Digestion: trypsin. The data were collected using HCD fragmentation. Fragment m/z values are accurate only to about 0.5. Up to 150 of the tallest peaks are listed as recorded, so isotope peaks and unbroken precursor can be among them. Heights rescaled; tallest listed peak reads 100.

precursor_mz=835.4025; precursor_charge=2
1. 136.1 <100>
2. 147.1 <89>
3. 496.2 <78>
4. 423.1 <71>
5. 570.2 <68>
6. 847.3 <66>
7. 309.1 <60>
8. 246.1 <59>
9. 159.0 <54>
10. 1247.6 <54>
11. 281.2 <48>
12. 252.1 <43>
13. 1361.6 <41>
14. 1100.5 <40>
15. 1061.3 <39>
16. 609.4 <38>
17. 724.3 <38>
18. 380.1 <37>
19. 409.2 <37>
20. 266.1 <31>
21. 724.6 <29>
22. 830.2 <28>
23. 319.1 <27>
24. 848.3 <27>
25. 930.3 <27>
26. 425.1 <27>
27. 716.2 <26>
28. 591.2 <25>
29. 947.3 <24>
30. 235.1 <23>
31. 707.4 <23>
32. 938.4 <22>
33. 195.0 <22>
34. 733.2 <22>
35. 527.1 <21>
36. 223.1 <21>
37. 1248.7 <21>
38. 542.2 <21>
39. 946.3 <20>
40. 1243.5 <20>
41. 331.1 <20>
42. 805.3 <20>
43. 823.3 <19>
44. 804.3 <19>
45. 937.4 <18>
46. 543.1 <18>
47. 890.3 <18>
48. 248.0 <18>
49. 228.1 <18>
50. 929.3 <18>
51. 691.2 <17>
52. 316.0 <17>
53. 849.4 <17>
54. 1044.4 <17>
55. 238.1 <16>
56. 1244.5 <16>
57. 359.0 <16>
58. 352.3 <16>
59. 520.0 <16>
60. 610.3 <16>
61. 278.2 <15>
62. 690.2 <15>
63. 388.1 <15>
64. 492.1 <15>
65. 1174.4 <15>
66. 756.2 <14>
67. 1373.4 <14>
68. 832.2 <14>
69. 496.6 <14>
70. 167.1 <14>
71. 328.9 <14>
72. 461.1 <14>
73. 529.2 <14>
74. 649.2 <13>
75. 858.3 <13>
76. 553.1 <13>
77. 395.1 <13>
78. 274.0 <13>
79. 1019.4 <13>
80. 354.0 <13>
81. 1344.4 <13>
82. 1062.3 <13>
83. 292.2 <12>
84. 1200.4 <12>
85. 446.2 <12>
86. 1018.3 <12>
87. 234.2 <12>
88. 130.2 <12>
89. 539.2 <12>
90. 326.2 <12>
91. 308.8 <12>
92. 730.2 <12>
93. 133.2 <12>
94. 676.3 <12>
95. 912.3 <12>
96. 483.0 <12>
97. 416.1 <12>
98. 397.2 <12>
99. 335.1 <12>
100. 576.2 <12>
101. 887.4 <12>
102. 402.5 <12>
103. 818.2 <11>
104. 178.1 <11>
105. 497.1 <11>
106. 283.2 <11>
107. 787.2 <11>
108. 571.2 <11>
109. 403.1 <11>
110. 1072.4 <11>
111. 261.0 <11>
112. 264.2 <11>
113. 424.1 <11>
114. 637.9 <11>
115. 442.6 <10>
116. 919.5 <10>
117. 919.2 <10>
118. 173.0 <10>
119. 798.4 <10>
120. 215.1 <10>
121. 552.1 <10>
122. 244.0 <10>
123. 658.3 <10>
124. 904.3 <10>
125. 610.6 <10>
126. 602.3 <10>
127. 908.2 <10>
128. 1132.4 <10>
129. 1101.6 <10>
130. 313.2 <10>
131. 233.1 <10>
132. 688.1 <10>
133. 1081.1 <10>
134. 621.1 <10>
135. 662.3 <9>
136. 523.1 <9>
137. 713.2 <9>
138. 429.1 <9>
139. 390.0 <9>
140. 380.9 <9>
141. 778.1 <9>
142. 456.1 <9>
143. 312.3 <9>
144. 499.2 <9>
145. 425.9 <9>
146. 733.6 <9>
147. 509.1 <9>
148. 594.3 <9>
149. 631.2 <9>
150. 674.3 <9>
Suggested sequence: (carb)-AGHNFYNVDLSYVK - fairly confident
Modified residues: carbamylation on the N-terminus | Elemental formula: C76H108N20O23 | Calculated mass: 1668.7896 Da | Mass error: +0.5 ppm | Share of listed intensity explained: 43% | Bond coverage: 11 of 13 | Order not fixed by the main ion series: A1-H3
What each peak is:
- imm Y, 136.1
- y1, 147.1
- y2, 246.1
- a3, 281.2
- b3, 309.1
- y3, 409.2
- b4, 423.1
- b4 isotope, 424.1
- y4, 496.2
- a5, 542.2
- b5-H2O, 552.1
- b5-NH3, 553.1
- b5, 570.2
- b5 isotope, 571.2
- y5, 609.4
- y5 isotope, 610.3
- b6-NH3, 716.2
- y6, 724.3
- b6, 733.2
- y7, 823.3
- b7-NH3, 830.2
- b7, 847.3
- b7 isotope, 848.3
- y8, 937.4
- b8, 946.3
- b9, 1061.3
- b9 isotope, 1062.3
- y9, 1100.5
- y9 isotope, 1101.6
- b10, 1174.4
- b11-H2O, 1243.5
- b11-H2O isotope, 1244.5
- y10, 1247.6
- y10 isotope, 1248.7
- y11, 1361.6